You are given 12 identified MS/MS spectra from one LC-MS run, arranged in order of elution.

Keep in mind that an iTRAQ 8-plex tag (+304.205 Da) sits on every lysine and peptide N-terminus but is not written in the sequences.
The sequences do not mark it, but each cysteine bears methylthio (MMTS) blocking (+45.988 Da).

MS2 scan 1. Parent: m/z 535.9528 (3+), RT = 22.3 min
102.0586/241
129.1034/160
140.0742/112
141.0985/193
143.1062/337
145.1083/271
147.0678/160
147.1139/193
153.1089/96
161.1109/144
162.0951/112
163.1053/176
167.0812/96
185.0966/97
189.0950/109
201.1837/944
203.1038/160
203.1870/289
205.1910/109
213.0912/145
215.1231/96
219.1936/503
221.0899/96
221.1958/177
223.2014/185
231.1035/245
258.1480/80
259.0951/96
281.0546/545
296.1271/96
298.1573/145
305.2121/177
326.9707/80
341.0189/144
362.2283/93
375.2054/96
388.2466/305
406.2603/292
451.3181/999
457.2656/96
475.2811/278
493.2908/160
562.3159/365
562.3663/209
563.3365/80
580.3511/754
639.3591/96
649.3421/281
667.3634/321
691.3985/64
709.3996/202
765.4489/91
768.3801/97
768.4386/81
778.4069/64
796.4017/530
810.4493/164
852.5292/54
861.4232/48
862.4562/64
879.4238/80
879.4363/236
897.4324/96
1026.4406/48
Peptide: TSSSETEEK (0.99)
Modified residues: only the fixed ones
Error: +0.7 ppm
Bond coverage: 7 of 8
From protein: CD2-associated protein (CD2AP, Q9Y5K6)
Taxon: Homo sapiens
Precursor neutral mass: 1604.837 Da
Annotated peaks:
tag ion: 305.2121
b1: 406.2603
y1: 451.3181
b2-18: 475.2811
b2: 493.2908
b3-18: 562.3159
y2-17: 563.3365
y2: 580.3511
a4: 639.3591
b4-18: 649.3421
b4: 667.3634
y3-18: 691.3985
y3: 709.3996
b5: 796.4017
y4: 810.4493
b6-18: 879.4363
b6: 897.4324

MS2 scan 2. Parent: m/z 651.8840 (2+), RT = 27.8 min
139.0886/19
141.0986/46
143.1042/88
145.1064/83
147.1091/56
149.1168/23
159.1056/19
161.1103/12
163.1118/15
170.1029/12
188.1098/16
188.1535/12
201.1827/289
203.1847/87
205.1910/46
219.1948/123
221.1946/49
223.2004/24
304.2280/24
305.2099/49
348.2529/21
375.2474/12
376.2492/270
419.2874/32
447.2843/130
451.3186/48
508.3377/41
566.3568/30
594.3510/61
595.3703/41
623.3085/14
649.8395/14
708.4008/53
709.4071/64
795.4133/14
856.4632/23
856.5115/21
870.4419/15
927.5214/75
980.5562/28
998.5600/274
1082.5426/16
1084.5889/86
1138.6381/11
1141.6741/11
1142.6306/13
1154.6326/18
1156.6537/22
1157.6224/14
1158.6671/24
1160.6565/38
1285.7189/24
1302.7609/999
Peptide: AAFNSGK (0.99)
Modified residues: only the fixed ones
Error: -1.4 ppm
Bond coverage: 6 of 6
From protein: Glyceraldehyde-3-phosphate dehydrogenase (GAPDH, P04406)
Taxon: Homo sapiens
Precursor neutral mass: 1301.753 Da
Annotated peaks:
tag ion: 305.2099
a1: 348.2529
b1: 376.2492
a2: 419.2874
b2: 447.2843
y1: 451.3186
y2: 508.3377
a3: 566.3568
b3: 594.3510
y3: 595.3703
b4: 708.4008
y4: 709.4071
y6: 927.5214
parent: 1302.7609

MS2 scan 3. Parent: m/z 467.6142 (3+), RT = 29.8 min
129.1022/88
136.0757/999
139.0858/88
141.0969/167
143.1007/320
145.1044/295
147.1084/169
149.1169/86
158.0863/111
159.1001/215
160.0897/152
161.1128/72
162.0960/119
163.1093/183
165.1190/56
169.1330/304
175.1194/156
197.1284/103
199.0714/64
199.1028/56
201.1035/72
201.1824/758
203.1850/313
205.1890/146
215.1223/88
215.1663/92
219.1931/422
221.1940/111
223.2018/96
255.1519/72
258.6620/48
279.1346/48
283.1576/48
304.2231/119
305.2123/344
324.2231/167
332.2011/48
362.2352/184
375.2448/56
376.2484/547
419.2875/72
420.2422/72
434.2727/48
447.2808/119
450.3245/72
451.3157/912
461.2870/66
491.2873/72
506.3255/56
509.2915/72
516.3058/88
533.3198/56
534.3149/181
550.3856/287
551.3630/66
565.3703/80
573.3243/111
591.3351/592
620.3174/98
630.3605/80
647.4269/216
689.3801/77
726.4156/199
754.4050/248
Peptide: AASGYPVK (0.99)
Modified residues: only the fixed ones
Error: -5.5 ppm
Bond coverage: 7 of 7
From protein: Valine--tRNA ligase (VARS1, P26640)
Taxon: Homo sapiens
Precursor neutral mass: 1399.821 Da
Annotated peaks:
immonium Y: 136.0757
internal-PV-28: 169.1330
internal-PV: 197.1284
tag ion: 305.2123
y3^2+: 324.2231
b1: 376.2484
a2: 419.2875
y5^2+: 434.2727
b2: 447.2808
y1: 451.3157
a3: 506.3255
b3-18: 516.3058
b3: 534.3149
y2: 550.3856
b4-18: 573.3243
b4: 591.3351
y3: 647.4269
b5: 754.4050

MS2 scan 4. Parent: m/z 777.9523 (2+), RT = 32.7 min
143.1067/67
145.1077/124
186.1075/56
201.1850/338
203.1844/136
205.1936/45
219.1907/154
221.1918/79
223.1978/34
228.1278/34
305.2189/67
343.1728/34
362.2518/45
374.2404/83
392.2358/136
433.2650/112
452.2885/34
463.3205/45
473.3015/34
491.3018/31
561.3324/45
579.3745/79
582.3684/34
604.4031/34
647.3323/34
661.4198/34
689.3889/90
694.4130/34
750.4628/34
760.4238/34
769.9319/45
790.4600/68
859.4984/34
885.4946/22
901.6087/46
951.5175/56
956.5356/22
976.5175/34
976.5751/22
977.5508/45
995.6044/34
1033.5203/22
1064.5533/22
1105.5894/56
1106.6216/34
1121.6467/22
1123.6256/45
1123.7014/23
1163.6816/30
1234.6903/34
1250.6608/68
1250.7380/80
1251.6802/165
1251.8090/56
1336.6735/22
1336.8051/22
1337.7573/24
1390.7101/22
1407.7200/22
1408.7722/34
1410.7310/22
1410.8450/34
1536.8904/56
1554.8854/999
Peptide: SVLGEADQK (0.90)
Modified residues: only the fixed ones
Error: +1.7 ppm
Bond coverage: 5 of 8
From protein: Alanine--tRNA ligase, cytoplasmic (AARS1, P49588)
Taxon: Homo sapiens
Precursor neutral mass: 1553.890 Da
Annotated peaks:
a2: 463.3205
b2-18: 473.3015
y2: 579.3745
b3: 604.4031
b4: 661.4198
y3: 694.4130
b5: 790.4600
y6: 951.5175
b7: 976.5175

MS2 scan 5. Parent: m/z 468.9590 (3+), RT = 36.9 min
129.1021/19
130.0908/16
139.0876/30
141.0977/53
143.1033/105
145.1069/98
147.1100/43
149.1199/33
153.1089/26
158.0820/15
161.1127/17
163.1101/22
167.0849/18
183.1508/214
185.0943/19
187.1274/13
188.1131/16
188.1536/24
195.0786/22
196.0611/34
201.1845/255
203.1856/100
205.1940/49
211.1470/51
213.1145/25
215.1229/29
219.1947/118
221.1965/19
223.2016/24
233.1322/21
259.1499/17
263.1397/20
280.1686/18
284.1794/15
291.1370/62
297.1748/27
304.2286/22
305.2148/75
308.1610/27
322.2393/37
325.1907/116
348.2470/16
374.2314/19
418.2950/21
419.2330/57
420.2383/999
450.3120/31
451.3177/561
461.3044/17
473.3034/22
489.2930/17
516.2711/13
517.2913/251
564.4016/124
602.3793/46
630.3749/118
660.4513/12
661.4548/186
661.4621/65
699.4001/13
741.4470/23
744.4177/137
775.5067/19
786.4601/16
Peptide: DPLNPIK (0.99)
Modified residues: only the fixed ones
Error: -3.3 ppm
Bond coverage: 6 of 6
From protein: Inorganic pyrophosphatase (PPA1, Q15181)
Taxon: Homo sapiens
Precursor neutral mass: 1403.855 Da
Annotated peaks:
tag ion: 305.2148
b1: 420.2383
y1: 451.3177
a2: 489.2930
b2: 517.2913
y2: 564.4016
a3: 602.3793
b3: 630.3749
y3: 661.4548
b4: 744.4177

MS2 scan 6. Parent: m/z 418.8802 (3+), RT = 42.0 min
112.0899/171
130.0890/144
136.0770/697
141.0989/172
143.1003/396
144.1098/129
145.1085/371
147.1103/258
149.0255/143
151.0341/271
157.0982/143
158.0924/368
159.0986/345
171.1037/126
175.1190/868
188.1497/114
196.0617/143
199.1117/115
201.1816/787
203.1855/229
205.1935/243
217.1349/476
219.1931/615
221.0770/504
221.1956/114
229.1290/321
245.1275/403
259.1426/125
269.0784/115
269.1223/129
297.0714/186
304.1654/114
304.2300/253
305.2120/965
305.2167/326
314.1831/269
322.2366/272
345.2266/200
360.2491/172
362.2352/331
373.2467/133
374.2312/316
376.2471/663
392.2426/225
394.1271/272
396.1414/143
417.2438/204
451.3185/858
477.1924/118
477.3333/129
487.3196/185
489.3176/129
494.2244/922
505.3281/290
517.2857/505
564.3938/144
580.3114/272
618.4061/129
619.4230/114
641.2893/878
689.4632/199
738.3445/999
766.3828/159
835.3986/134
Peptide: DPPFCVAR (0.99)
Modified residues: only the fixed ones
Error: -1.3 ppm
Bond coverage: 6 of 7
From protein: Receptor tyrosine-protein kinase erbB-2 (ERBB2, P04626)
Taxon: Homo sapiens
Precursor neutral mass: 1253.619 Da
Annotated peaks:
y1-17: 158.0924
y1: 175.1190
y2-17: 229.1290
tag ion: 305.2120
y3: 345.2266
a1: 392.2426
internal-PFC: 394.1271
internal-FCV: 396.1414
y4-17: 477.1924
y4: 494.2244
b2: 517.2857
y5: 641.2893
y6: 738.3445
y7: 835.3986

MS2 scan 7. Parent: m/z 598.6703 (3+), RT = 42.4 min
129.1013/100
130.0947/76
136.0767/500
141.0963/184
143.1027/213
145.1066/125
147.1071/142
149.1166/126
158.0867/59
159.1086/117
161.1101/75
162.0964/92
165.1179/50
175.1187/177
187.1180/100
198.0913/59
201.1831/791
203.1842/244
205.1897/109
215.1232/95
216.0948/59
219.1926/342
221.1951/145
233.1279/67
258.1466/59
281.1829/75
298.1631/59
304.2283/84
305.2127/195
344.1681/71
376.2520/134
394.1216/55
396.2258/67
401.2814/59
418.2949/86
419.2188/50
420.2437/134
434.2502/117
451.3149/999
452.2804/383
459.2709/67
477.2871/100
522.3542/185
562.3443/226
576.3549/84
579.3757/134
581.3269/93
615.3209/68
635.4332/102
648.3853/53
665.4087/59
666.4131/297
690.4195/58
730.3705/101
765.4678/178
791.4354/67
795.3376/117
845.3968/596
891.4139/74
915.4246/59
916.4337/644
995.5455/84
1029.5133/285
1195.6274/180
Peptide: FYDDAIVSQK (0.99)
Modified residues: only the fixed ones
Error: +3.9 ppm
Bond coverage: 8 of 9
From protein: U5 small nuclear ribonucleoprotein 200 kDa helicase (SNRNP200, O75643)
Taxon: Homo sapiens
Precursor neutral mass: 1792.989 Da
Annotated peaks:
immonium Y: 136.0767
tag ion: 305.2127
internal-YDD: 394.1216
y1: 451.3149
b1: 452.2804
y2-17: 562.3443
y2: 579.3757
y8-18^2+: 581.3269
y3: 666.4131
b3: 730.3705
b4: 845.3968
b5: 916.4337
b6: 1029.5133

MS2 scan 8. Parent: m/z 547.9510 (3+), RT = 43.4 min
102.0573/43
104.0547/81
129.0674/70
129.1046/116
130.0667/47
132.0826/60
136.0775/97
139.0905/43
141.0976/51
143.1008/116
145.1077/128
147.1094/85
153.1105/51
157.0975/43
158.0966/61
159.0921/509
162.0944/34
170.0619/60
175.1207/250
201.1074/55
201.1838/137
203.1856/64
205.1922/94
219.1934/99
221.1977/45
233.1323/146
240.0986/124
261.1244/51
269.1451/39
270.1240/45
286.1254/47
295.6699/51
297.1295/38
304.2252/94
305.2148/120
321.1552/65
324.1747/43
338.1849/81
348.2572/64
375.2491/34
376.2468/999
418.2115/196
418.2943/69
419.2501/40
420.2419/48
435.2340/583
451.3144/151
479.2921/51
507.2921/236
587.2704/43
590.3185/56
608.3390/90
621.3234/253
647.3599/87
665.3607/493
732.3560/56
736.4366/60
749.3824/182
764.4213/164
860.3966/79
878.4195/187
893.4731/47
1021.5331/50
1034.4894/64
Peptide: AMTGVEQWPYR (0.99)
Modified residues: only the fixed ones
Error: +1.5 ppm
Bond coverage: 10 of 10
From protein: T-complex protein 1 subunit gamma (CCT3, P49368)
Taxon: Homo sapiens
Precursor neutral mass: 1640.831 Da
Annotated peaks:
immonium M: 104.0547
immonium Y: 136.0775
internal-GV: 157.0975
immonium W: 159.0921
y1: 175.1207
internal-PY: 261.1244
tag ion: 305.2148
y2-17: 321.1552
y2: 338.1849
a1: 348.2572
b1: 376.2468
y3-17: 418.2115
y3: 435.2340
a2: 479.2921
b2: 507.2921
b3-18: 590.3185
b3: 608.3390
y4: 621.3234
b4-18: 647.3599
b4: 665.3607
y5-17: 732.3560
a5: 736.4366
y5: 749.3824
b5: 764.4213
y6-18: 860.3966
y6: 878.4195
b6: 893.4731
b7: 1021.5331
y8: 1034.4894

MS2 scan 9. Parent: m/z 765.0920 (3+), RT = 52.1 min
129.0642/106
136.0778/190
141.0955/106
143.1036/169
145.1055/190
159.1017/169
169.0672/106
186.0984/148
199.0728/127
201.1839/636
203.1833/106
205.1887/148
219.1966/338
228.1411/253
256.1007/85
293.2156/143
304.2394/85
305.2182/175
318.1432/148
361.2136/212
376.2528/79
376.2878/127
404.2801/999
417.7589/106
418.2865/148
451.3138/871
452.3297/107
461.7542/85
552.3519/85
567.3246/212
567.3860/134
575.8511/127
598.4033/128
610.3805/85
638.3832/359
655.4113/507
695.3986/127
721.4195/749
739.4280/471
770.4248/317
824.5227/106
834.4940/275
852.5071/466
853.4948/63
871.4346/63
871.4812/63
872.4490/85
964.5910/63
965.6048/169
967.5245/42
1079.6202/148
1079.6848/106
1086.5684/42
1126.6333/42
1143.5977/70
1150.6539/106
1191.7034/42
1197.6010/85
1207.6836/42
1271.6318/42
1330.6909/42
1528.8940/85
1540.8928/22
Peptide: VYATILNAGTNTDGFK (0.99)
Modified residues: only the fixed ones
Error: -1.5 ppm
Bond coverage: 12 of 15
From protein: Fatty acid synthase (FASN, P49327)
Taxon: Homo sapiens
Precursor neutral mass: 2292.254 Da
Annotated peaks:
internal-AG: 129.0642
immonium Y: 136.0778
a1: 376.2878
b1: 404.2801
y1: 451.3138
a3: 610.3805
b3: 638.3832
y3: 655.4113
b4-18: 721.4195
b4: 739.4280
y4: 770.4248
b5-18: 834.4940
b5: 852.5071
y5: 871.4812
b6: 965.6048
y6-18: 967.5245
b7: 1079.6202
y7: 1086.5684
y8: 1143.5977
y9-17: 1197.6010
b9: 1207.6836

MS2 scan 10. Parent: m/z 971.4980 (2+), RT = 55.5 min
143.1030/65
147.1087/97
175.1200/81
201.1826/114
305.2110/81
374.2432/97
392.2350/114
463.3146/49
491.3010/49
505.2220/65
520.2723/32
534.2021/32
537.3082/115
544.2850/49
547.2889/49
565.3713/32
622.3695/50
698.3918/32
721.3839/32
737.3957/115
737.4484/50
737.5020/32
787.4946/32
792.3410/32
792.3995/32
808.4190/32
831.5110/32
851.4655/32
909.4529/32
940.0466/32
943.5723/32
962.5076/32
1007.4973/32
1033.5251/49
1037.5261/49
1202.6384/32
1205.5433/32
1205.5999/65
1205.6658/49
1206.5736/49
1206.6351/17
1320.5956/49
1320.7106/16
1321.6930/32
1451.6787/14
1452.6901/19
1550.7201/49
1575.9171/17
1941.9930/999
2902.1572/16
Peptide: SVMDATQIAGLNCLR (0.90)
Modified residues: only the fixed ones
Error: +1.3 ppm
Bond coverage: 8 of 14
From protein: Heat shock 70 kDa protein 4 (HSPA4, P34932)
Taxon: Homo sapiens
Precursor neutral mass: 1940.981 Da
Annotated peaks:
y1: 175.1200
tag ion: 305.2110
a2: 463.3146
y7: 792.3995
b5: 808.4190
b6: 909.4529
parent-18^2+: 962.5076
y9: 1033.5251
b7: 1037.5261
y11: 1205.5999
y13: 1451.6787
y13 isotope: 1452.6901
y14: 1550.7201
parent: 1941.9930

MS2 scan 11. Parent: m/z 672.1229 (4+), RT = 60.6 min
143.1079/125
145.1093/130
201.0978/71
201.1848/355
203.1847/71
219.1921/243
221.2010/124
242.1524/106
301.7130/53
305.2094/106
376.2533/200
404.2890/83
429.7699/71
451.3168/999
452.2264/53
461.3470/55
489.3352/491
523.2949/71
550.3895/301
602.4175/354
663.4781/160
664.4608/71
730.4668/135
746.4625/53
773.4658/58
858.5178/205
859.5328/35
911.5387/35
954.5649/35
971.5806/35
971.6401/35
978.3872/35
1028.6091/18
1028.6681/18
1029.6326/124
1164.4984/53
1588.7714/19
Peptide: AILQQLGLNSTCDDSILVK (0.90)
Modified residues: only the fixed ones
Error: -2.9 ppm
Bond coverage: 7 of 18
From protein: Hexokinase-1 (HK1, P19367)
Taxon: Homo sapiens
Precursor neutral mass: 2684.462 Da
Annotated peaks:
internal-LQ: 242.1524
b1: 376.2533
y1: 451.3168
a2: 461.3470
b2: 489.3352
y2: 550.3895
b3: 602.4175
y3: 663.4781
b4: 730.4668

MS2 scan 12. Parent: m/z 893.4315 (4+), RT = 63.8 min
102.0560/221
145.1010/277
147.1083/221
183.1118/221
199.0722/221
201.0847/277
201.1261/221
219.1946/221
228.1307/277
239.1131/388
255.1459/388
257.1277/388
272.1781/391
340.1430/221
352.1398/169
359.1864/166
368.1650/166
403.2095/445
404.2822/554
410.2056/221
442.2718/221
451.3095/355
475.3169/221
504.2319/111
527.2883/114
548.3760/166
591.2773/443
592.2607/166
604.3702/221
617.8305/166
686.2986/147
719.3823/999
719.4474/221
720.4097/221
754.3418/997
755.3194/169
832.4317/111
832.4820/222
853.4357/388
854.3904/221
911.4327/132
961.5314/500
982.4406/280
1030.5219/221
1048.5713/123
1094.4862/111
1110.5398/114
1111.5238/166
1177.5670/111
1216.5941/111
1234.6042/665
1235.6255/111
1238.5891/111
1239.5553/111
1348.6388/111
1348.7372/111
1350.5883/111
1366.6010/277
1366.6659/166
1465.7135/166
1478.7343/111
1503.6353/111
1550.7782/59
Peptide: VAEDLESEGLMAEEVQAVQQQEVYGMMPR (0.99)
Modified residues: only the fixed ones
Error: -0.7 ppm
Bond coverage: 16 of 28
From protein: Spectrin alpha chain, non-erythrocytic 1 (SPTAN1, Q13813)
Taxon: Homo sapiens
Precursor neutral mass: 3569.697 Da
Annotated peaks:
immonium E: 102.0560
y2-17: 255.1459
y3: 403.2095
b1: 404.2822
b2: 475.3169
y5: 591.2773
b3: 604.3702
b4: 719.3823
y6: 754.3418
b5: 832.4820
b6: 961.5314
y8: 982.4406
b7-18: 1030.5219
b8: 1177.5670
b9-18: 1216.5941
b9: 1234.6042
y10: 1238.5891
y11-18: 1348.6388
y11: 1366.6010
y12: 1465.7135
b11: 1478.7343

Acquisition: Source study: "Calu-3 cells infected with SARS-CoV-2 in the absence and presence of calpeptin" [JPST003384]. The specimen is from Homo sapiens. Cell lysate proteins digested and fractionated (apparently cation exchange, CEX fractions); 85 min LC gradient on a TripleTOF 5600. Recorded for this sample: strain: Calu-3; material: cells. The enzyme used for digestion was trypsin. Which instrument? TripleTOF 5600.